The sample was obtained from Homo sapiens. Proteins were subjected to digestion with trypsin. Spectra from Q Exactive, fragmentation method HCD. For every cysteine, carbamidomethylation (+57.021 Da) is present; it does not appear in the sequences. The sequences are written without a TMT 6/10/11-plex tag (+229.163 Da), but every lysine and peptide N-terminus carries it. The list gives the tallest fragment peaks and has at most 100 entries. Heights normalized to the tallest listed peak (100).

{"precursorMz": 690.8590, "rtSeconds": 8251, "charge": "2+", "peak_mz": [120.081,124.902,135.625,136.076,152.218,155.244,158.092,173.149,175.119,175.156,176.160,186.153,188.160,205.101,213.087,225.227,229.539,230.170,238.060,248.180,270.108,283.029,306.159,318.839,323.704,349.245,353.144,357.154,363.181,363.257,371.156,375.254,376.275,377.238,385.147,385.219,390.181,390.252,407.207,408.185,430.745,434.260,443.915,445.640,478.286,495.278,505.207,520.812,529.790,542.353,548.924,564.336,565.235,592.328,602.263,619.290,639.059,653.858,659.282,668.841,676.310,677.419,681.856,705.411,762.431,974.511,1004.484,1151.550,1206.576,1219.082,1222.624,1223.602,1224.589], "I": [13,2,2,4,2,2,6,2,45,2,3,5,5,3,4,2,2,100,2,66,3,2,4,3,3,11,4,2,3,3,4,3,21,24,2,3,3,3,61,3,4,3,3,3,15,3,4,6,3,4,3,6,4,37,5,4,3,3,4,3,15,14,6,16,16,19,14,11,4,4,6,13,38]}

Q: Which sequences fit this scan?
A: FTNIGPDTMR [confident, 99%]

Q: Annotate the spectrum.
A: 120.081 [immonium F], 158.092 [y1-NH3], 175.119 [y1], 213.087 [int PD], 230.170 [intact tag], 270.108 [int GPD], 306.159 [y2], 349.245 [a1], 371.156 [int GPDT], 377.238 [b1], 390.181 [y3-NH3], 407.207 [y3], 478.286 [b2], 505.207 [y4-NH3], 564.336 [a3], 592.328 [b3], 602.263 [y5-NH3], 619.290 [y5], 659.282 [y6-NH3], 676.310 [y6], 677.419 [a4], 681.856 [prec-H2O^2], 705.411 [b4], 762.431 [b5], 974.511 [b7], 1004.484 [y9]

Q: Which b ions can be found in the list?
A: b1, b2, b3, b4, b5 and b7.

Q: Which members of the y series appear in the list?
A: y1, y2, y3, y5, y6 and y9.

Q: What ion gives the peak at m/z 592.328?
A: m/z 592.328 is labelled b3, which refers to the first 3 residues (FTN), charge 1+.

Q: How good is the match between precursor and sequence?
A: The theoretical m/z is 690.8608, which gives an error of -2.6 ppm.